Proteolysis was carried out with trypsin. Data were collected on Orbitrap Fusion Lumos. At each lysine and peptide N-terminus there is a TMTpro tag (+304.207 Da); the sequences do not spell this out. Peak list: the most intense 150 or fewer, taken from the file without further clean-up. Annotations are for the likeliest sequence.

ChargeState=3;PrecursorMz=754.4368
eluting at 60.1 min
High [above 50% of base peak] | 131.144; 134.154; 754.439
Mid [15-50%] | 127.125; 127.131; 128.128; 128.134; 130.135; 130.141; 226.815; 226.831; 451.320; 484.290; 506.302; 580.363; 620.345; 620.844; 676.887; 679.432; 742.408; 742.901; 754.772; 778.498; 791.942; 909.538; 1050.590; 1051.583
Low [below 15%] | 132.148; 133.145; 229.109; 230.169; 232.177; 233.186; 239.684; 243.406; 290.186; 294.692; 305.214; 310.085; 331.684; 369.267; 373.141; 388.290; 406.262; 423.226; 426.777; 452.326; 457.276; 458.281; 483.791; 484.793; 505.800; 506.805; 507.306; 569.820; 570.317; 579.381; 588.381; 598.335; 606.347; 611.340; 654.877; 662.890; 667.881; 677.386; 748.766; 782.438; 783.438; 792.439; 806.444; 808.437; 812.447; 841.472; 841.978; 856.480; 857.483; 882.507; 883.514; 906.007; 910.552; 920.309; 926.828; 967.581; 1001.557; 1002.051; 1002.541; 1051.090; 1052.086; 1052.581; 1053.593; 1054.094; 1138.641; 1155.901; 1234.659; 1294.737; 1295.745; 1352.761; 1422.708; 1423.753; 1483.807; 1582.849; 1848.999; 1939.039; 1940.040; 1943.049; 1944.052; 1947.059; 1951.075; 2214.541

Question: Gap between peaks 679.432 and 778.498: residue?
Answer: Between the peaks lies a gap of 99.066, matching valine (V), for which the residue mass is 99.068.

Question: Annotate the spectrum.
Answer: 451.32 -> y1 | 580.36 -> y2 | 679.43 -> y3 | 778.50 -> y4 | 909.54 -> y5 | 1294.74 -> y9 | 369.27 -> b1^2 | 426.78 -> b2^2 | 967.58 -> b3 | 484.29 -> b3^2 | 1138.64 -> b5 | 569.82 -> b5^2 | 620.35 -> b6^2 | 1352.76 -> b7 | 676.89 -> b7^2 | 1483.81 -> b8 | 742.41 -> b8^2 | 791.94 -> b9^2 | 841.47 -> b10^2 | 906.01 -> b11^2 | 611.34 -> b6-H2O^2 | 667.88 -> b7-H2O^2 | 783.44 -> b9-NH3^2 | 748.77 -> precursor-NH3^3 | 754.44 -> precursor^3 | 305.21 -> whole tag | 127.13 -> reporter | 127.13 -> reporter | 128.13 -> reporter | 128.13 -> reporter | 130.14 -> reporter | 130.14 -> reporter | 131.14 -> reporter | 132.15 -> reporter | 133.15 -> reporter | 134.15 -> reporter | 452.33 -> y1 13C | 484.79 -> b3^2 13C | 570.32 -> b5^2 13C | 620.84 -> b6^2 13C | 677.39 -> b7^2 13C | 754.77 -> precursor^3 13C | 792.44 -> b9^2 13C | 841.98 -> b10^2 13C | 1295.75 -> y9 13C

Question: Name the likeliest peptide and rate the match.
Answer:
1. KDDGNTIMVVQ(+0.98)K, 99%

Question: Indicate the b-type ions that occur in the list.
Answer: b1, b2, b3, b5, b6, b7, b8, b9, b10 and b11.

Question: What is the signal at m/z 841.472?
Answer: mz=841.472; ion=b10^2; description=the first 10 residues (KDDGNTIMVV), charge 2+